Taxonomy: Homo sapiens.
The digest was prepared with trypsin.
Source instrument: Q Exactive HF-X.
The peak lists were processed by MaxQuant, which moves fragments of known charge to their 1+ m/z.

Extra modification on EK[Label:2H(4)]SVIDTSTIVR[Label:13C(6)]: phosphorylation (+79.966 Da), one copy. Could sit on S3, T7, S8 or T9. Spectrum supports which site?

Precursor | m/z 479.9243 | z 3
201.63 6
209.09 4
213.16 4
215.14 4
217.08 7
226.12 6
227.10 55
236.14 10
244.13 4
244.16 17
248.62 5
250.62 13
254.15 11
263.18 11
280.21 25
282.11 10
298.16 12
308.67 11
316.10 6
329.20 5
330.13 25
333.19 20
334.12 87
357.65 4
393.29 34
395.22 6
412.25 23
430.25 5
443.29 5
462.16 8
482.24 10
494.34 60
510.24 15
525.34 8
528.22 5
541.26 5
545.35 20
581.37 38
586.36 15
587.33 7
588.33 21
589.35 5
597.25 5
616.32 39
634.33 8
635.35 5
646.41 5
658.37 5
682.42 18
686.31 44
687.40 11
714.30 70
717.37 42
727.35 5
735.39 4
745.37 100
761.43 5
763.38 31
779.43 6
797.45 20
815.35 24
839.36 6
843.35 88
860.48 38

The ions y6 at 682.42 and y7 at 797.45 fit S3 and not T7. Agreement with y5 at 581.37, y6 at 682.42 and y7 at 797.45 is found for S3 but not for S8. Checked against y4 at 494.34, y5 at 581.37 and y7 at 797.45: S3 fits, no fit for T9. Result: site S3, EK[Label:2H(4)]S[Phospho]VIDTSTIVR[Label:13C(6)].

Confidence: 99%
Peaks accounted for:
* 280.21 = y2
* 393.29 = y3
* 494.34 = y4
* 581.37 = y5
* 682.42 = y6
* 797.45 = y7
* 263.18 = y2-NH3
* 779.43 = y7-H2O
* 244.16 = b2-H2O
* 658.37 = b6-H3PO4